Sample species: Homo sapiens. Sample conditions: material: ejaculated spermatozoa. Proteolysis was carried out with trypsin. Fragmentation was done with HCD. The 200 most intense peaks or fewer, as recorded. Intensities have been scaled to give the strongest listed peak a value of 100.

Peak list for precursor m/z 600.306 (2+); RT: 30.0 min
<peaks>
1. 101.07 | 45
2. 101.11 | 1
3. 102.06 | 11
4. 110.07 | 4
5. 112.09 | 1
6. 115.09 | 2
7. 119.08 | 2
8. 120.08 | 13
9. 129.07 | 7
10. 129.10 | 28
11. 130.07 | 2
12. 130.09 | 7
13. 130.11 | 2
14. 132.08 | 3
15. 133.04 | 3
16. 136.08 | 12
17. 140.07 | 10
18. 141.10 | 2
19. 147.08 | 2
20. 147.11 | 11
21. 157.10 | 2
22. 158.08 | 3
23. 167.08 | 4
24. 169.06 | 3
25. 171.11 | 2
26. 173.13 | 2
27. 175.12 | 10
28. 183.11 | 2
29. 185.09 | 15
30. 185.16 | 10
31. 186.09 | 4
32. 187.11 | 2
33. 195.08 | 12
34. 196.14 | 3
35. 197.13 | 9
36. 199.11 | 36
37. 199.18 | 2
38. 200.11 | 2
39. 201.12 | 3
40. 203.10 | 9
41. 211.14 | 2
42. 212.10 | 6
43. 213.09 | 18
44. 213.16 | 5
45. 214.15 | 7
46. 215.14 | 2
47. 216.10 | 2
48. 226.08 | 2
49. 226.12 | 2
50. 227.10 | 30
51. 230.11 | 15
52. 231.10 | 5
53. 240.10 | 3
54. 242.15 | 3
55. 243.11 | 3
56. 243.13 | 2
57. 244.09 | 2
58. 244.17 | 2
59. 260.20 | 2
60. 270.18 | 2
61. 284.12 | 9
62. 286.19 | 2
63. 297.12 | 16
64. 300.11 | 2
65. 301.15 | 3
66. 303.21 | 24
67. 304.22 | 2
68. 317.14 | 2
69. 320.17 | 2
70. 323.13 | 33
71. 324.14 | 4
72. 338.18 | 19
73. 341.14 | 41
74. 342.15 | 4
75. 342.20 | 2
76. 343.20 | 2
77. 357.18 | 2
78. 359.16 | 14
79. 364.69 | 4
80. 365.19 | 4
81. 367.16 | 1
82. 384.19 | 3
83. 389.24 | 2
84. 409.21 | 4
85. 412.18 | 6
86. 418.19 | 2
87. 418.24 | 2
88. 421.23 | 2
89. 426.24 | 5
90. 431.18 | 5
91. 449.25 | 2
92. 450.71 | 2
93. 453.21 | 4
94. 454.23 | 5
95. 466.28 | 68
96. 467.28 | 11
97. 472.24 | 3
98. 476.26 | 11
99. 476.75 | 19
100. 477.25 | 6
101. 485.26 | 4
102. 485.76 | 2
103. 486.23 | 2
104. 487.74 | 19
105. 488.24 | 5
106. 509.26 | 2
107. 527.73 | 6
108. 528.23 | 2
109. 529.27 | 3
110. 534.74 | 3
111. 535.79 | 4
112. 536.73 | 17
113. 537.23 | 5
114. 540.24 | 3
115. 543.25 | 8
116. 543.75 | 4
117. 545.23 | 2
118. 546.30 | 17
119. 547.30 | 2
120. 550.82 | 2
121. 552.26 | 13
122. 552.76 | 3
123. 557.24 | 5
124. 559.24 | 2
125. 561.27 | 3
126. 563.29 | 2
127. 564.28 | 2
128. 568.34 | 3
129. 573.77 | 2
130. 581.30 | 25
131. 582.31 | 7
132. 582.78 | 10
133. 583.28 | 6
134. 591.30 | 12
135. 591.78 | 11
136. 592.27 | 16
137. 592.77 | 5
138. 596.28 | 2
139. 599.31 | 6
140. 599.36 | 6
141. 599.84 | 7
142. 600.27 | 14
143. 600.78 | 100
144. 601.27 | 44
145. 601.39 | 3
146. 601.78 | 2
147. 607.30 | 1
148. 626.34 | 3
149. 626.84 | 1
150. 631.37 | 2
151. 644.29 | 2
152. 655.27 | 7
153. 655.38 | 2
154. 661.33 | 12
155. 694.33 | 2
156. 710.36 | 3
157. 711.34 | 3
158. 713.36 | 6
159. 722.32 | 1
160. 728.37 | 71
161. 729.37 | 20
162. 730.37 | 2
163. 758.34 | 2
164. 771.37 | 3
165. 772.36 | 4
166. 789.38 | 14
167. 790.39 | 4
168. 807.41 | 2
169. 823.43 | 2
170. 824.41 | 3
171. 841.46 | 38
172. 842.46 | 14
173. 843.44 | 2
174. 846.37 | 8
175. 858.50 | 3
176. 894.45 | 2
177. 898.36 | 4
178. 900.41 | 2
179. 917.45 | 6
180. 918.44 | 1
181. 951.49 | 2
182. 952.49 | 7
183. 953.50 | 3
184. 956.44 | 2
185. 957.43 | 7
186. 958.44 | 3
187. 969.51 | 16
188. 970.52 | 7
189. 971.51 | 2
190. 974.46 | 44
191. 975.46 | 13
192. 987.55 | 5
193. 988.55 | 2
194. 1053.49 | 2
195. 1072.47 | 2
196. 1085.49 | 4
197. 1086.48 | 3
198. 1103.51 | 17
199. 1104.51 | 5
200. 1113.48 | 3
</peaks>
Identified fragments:
101.07,Q immonium
101.11,K immonium
102.06,a1
112.09,R-NH3 immonium
120.08,F immonium
129.10,y1-H2O
130.09,y1-NH3
130.11,y1-H2O isotope
136.08,Y immonium
147.11,y1
203.10,a2
212.10,internal TQ-H2O
213.09,b2-H2O
214.15,internal QI-CO
230.11,internal TQ
231.10,b2
242.15,internal QI
286.19,y2-NH3
303.21,y2
304.22,y2 isotope
320.17,internal YR
341.14,b3-H2O
342.15,b3-H2O isotope
343.20,internal TQI
359.16,b3
364.69,y5^2
421.23,y6^2
449.25,y3-NH3
454.23,b4-H2O
466.28,y3
467.28,y3 isotope
472.24,b4
476.26,y7-H2O^2
476.75,y7-NH3^2
477.25,y7-NH3^2 isotope
485.26,y7^2
485.76,y7^2 isotope
535.79,y8^2
563.29,y4-H2O
564.28,y4-NH3
581.30,y4
582.31,y4 isotope
591.30,precursor-H2O^2
710.36,y5-H2O
711.34,y5-NH3
728.37,y5
729.37,y5 isotope
841.46,y6
842.46,y6 isotope
952.49,y7-NH3
953.50,y7-NH3 isotope
969.51,y7
970.52,y7 isotope
Sequences that fit:
- ETQIFDYRK: 99%
Molecular formula: C54H82N14O17
Calculated mass: 1198.5982 Da
Source protein: Cilia- and flagella-associated protein 58 (CFAP58, Q5T655)
Protein positions: 467-475
Species: Homo sapiens
Measured neutral mass: 1198.597 Da